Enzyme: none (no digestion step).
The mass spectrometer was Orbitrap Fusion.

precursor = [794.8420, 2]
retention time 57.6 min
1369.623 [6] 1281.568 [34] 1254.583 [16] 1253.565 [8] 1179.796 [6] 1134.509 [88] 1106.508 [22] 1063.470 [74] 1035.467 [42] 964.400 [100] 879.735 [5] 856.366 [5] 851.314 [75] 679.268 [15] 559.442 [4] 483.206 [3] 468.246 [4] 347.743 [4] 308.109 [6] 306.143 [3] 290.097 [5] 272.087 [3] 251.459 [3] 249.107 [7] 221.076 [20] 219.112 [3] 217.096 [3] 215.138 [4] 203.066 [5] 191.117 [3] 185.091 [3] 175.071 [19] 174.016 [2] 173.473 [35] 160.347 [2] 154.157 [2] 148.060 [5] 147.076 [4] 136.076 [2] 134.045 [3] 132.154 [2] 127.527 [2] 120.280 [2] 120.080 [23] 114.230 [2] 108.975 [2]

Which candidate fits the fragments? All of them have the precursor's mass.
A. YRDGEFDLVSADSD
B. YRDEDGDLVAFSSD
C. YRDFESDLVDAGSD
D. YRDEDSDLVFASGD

The peptide is YRDEDGDLVAFSSD (B).

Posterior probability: 0.99
Peak assignments:
134.045	y1
221.076	y2
308.109	y3
679.268	b5
851.314	b7
964.400	b8
1063.470	b9
1134.509	b10
1281.568	b11
203.066	y2-18
290.097	y3-18
1035.467	a9
1106.508	a10
147.076	internal SS-28
175.071	internal SS
191.117	internal AF-28
219.112	internal AF
306.143	internal AFS
120.080	F immonium
136.076	Y immonium